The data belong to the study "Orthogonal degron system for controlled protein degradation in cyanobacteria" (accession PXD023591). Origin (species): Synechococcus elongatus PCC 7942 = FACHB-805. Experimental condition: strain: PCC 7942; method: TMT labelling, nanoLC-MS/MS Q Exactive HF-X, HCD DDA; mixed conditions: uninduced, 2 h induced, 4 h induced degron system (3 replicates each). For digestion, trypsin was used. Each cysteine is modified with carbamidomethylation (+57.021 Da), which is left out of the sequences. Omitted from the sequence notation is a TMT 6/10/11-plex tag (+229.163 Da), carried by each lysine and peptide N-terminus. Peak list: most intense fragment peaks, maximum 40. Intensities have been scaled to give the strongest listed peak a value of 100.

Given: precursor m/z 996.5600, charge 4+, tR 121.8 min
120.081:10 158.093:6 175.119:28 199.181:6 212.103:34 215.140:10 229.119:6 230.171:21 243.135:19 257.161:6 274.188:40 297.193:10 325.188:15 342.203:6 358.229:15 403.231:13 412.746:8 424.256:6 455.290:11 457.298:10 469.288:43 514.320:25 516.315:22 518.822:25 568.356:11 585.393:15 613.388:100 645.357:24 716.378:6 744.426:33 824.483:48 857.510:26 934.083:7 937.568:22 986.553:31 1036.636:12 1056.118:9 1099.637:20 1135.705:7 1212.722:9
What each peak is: y1 at 175.12 | y2 at 274.19 | y3 at 403.23 | y4 at 516.32 | y5 at 645.36 | y6 at 744.43 | y7 at 857.51 | y8 at 986.55 | y9 at 1099.64 | y10 at 1212.72 | b1 at 358.23 | b2 at 457.30 | b3 at 514.32 | b4 at 613.39 | b6 at 824.48 | b7 at 937.57 | b8 at 1036.64 | b9 at 1135.71 | b13++ at 934.08 | b15++ at 1056.12 | y1-NH3 at 158.09 | y2-NH3 at 257.16 | a4 at 585.39 | int PN at 212.10 | int EL-CO at 215.14 | int VE at 229.12 | int EL at 243.14 | int PNI at 325.19 | int ELV at 342.20 | int VPNI at 424.26 | int LELV at 455.29 | int NKED at 716.38 | Imm-F at 120.08 | whole tag at 230.17
Ranking:
1. QVGVPNIVVFLNKEDMVDDAELLELVELEVR (very likely, 90%)
PTMs: only the fixed ones
Precursor error: +9.2 ppm
Intensity explained: 87%
Protein: Elongation factor Tu (tuf, P33171)
Position in protein: 125-155
Organism: Synechococcus elongatus
Measured neutral mass: 3982.211 Da
Stretches of unproven order: P5-N6, F10-K13, E14-D15, M16-E21